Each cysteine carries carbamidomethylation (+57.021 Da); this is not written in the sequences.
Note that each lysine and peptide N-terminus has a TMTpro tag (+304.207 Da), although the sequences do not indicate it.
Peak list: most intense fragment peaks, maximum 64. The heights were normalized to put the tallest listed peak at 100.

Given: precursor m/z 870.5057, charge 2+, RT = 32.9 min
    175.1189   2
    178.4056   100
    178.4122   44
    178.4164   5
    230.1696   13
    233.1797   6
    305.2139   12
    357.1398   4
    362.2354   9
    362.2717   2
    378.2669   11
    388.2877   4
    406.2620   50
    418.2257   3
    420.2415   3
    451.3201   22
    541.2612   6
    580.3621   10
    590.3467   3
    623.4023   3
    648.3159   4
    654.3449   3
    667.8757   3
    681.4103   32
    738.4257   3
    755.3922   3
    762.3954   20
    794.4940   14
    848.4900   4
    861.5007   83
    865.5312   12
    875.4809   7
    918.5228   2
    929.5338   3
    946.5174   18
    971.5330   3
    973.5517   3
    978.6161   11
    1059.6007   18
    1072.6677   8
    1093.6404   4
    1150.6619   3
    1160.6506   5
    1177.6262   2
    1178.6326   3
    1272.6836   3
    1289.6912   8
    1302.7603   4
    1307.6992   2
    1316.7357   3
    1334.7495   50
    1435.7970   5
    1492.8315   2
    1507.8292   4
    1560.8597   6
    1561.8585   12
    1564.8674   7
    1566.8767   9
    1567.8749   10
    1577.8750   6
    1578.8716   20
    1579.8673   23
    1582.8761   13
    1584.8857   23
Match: TPSGDLAITEK [almost certain, 99%]
PTMs: only the fixed ones
Chemical formula: C64[13C]14H132N14[15N]4O25
Calculated mass: 1738.9962 Da
Precursor error: +0.4 ppm
Share of listed intensity explained: 52%
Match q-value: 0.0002
Organism: Homo sapiens
Peaks accounted for: 305.2139 cleaved tag | 357.1398 internal-PSGD | 378.2669 a1 | 406.2620 b1 | 451.3201 y1 | 541.2612 internal-PSGDLA | 580.3621 y2 | 590.3467 b3 | 667.8757 y10 2+ | 681.4103 y3 | 762.3954 b5 | 794.4940 y4 | 861.5007 precursor-H2O 2+ | 865.5312 y5 | 875.4809 b6 | 918.5228 a7 | 946.5174 b7 | 978.6161 y6 | 1059.6007 b8 | 1093.6404 y7 | 1150.6619 y8 | 1160.6506 b9 | 1289.6912 b10 | 1316.7357 y10-H2O | 1334.7495 y10

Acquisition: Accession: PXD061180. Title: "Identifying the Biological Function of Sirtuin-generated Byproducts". Organism: Homo sapiens. Experimental condition: strain: HCT116; material: cell lysate; extract: soluble fraction after 48-58 °C heat gradient; multiplexed treatments: water control, O-acetyl-ADP-ribose, ADP-ribose, nicotinamide, NAD, AMP (1 mM each). Digest: trypsin. Instrument = Orbitrap Fusion Lumos; fragmentation = HCD.